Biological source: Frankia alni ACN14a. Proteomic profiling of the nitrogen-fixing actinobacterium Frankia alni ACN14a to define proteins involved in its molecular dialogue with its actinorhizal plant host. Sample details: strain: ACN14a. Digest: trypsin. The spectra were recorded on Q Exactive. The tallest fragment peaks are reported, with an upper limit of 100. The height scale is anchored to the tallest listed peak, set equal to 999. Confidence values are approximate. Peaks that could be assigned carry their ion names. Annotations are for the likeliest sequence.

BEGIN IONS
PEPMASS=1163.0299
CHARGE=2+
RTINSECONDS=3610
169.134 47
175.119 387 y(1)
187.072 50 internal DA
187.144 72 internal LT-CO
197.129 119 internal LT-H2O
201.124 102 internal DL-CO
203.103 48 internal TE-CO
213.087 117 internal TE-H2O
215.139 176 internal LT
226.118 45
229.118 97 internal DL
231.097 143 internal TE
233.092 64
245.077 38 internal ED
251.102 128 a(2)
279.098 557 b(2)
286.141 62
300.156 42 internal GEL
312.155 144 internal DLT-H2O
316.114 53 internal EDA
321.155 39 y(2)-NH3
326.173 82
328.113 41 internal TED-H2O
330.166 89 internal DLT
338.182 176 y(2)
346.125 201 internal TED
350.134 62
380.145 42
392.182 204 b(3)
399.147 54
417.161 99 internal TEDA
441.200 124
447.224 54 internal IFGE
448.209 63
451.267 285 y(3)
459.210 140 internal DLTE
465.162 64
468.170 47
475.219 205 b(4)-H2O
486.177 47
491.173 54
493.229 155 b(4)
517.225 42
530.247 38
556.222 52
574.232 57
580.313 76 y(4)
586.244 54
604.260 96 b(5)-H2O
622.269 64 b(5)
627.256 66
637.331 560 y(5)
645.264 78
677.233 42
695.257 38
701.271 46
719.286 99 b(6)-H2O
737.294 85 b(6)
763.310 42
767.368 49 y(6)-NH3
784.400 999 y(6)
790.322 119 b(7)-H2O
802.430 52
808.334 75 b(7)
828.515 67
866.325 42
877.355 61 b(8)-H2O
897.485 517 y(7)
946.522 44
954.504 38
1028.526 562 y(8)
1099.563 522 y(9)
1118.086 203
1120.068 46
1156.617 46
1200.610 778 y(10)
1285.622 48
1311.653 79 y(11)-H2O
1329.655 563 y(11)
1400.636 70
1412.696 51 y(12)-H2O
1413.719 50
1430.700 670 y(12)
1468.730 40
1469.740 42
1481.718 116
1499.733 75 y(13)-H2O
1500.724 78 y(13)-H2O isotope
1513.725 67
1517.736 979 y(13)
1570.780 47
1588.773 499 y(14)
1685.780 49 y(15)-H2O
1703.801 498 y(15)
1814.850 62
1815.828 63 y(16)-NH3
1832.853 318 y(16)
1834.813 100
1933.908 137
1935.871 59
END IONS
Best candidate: YDLTEDASTETAMIFGELYR (0.99)
Modified residues: none
Elemental formula: C102H153N23O37S
Theoretical neutral mass: 2324.0518 Da
Precursor error: -2.8 ppm
Explained intensity: 82%
Cleavages seen: 18 of 19
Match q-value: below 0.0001
Protein: Tellurium resistance protein (FRAAL5064, Q0RFN7)
Protein positions: 147-166
Taxon: Frankia alni
Precursor neutral mass: 2324.045 Da